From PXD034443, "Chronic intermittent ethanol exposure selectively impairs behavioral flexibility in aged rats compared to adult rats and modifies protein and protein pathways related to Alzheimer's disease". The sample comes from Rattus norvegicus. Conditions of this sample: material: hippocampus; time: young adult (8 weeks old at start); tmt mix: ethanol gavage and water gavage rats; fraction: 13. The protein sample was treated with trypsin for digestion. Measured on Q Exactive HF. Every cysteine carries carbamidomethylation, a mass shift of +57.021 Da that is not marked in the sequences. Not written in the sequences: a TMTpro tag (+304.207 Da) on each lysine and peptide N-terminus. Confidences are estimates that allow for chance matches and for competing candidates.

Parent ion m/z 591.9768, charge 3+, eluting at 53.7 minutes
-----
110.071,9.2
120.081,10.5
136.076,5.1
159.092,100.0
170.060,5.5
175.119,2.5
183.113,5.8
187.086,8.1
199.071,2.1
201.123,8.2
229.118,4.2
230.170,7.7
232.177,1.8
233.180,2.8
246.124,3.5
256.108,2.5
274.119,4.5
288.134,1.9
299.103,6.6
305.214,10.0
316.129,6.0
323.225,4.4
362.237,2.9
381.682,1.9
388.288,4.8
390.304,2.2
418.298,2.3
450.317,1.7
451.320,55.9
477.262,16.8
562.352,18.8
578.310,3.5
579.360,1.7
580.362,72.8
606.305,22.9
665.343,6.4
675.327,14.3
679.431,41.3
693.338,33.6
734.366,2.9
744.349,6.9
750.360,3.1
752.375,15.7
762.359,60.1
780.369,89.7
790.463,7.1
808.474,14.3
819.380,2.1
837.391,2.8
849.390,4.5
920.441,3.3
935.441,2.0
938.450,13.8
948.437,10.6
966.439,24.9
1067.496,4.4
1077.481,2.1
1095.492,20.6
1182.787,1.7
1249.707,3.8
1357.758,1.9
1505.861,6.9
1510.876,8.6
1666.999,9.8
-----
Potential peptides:
1. GDESSWEVEK [0.99]
Intensity explained: 78% | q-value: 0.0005 | Precursor neutral mass: 1772.909 Da
Fragment assignments: 159.092 imm W | 201.123 EV-CO internal | 229.118 EV internal | 246.124 SW-CO internal | 256.108 SW-H2O internal | 274.119 SW internal | 288.134 WE-CO internal | 305.214 tag ion | 316.129 WE internal | 362.237 b1+ | 451.320 y1+ | 477.262 b2+ | 562.352 y2-H2O+ | 578.310 a3+ | 580.362 y2+ | 606.305 b3+ | 665.343 a4+ | 675.327 b4-H2O+ | 679.431 y3+ | 693.338 b4+ | 752.375 a5+ | 762.359 b5-H2O+ | 780.369 b5+ | 790.463 y4-H2O+ | 808.474 y4+ | 948.437 b6-H2O+ | 1067.496 a7+ | 1077.481 b7-H2O+ | 1095.492 b7+